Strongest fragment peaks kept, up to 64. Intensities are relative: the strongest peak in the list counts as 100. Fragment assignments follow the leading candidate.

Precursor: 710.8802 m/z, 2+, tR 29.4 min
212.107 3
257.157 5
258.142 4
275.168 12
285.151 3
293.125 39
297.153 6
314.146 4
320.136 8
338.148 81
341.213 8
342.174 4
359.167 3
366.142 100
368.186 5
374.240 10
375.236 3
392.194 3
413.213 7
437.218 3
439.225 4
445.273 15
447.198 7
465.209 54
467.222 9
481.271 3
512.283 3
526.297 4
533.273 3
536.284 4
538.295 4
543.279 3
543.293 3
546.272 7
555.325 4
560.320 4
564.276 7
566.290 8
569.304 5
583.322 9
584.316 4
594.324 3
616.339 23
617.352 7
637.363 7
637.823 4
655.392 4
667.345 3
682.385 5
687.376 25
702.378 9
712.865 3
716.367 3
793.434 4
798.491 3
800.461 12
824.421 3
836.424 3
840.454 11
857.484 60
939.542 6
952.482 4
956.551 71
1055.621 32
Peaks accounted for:
| m/z | ion |
|---|---|
| 275.168 | y_2 +QK |
| 374.240 | y_3 +V |
| 445.273 | y_4 +A |
| 616.339 | y_6 +GN |
| 687.376 | y_7 +A |
| 800.461 | y_8 +L |
| 857.484 | y_9 +G |
| 956.551 | y_10 +V |
| 1055.621 | y_11 +V |
| 366.142 | b_2 +W[Oxidation]Y |
| 465.209 | b_3 +V |
| 564.276 | b_4 +V |
| 257.157 | y_2-H2O |
| 258.142 | y_2-NH3 |
| 840.454 | y_9-NH3 |
| 939.542 | y_10-NH3 |
| 447.198 | b_3-H2O |
| 546.272 | b_4-H2O |
| 716.367 | b_6-H2O |
| 338.148 | a_2 |
| 437.218 | a_3 |
| 536.284 | a_4 |
| 702.378 | p-NH3^2+ |
| 314.146 | internal-AGNA |
| 342.174 | internal-GNAV |
| 413.213 | internal-NAVQ |
Plausible peptides:
#1 W[Oxidation]YVVGLAGNAVQK (prob. 75%)
Measured neutral mass: 1419.746 Da

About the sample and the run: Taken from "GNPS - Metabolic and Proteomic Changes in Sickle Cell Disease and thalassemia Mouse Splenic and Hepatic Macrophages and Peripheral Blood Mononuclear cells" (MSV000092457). organism=Mus musculus. Experimental condition: material: spleen macrophages; health: beta-thalassemia; genotype: Hbbth3/+ (heterozygous beta1/beta2 globin deletion). Peptides were generated by digestion with trypsin. MS/MS acquired on timsTOF Pro 2.